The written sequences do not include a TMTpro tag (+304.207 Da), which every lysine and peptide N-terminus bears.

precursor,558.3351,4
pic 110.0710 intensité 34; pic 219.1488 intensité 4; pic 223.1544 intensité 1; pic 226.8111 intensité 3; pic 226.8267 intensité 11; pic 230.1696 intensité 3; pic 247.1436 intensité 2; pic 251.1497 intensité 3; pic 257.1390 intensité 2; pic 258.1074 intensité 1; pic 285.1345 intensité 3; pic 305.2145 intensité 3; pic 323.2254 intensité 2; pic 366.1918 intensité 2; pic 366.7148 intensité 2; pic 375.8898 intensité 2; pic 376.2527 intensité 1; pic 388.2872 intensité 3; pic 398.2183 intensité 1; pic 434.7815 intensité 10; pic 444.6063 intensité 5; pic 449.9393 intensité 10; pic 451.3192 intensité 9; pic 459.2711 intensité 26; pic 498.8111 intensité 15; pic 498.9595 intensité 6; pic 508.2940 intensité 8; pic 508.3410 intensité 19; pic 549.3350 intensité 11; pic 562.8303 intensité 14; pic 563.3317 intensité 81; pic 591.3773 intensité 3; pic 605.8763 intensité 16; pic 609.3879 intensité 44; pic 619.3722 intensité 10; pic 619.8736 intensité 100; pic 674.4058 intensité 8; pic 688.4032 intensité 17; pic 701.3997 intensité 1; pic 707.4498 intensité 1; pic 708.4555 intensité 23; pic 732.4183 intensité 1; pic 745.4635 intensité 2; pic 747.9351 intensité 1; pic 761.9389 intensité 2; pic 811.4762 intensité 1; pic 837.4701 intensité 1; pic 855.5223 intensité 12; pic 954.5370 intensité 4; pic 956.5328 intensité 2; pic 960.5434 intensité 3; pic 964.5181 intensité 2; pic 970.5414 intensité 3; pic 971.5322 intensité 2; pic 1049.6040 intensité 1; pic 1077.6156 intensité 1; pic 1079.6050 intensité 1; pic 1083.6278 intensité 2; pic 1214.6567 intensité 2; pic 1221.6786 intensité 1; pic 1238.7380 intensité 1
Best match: MKQEIHFVTGK
Match confidence: 0.99
PTMs: only the fixed ones
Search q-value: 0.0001
Measured neutral mass: 2229.311 Da
Ions assigned:
619.87 b(5)^2
563.33 b(4)^2
609.39 y(3)
110.07 H immonium
459.27 b(6)^3
708.46 y(4)
508.34 y(2)
688.40 b(6)^2
498.81 b(3)^2
855.52 y(5)
434.78 b(2)^2
451.32 y(1)
508.29 b(7)^3
219.15 internal FV-28
285.13 internal HF
305.21 intact tag
591.38 y(3)-18
251.15 internal IH
761.94 b(7)^2
247.14 internal FV
257.14 internal HF-28
811.48 b(8)^2
398.22 internal IHF
223.15 internal IH-28
258.11 internal QE
1238.74 b(5)

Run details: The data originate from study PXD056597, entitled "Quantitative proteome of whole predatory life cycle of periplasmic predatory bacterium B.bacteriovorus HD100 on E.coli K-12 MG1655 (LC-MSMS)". The sample originates from Bdellovibrio bacteriovorus HD100. Sample conditions: strain: HD100 and K-12 MG1655; material: cell pellet; genotype: wild type; medium: Ca/HEPES buffer. Proteins were digested with trypsin. Note that the instrument was Orbitrap Fusion Lumos.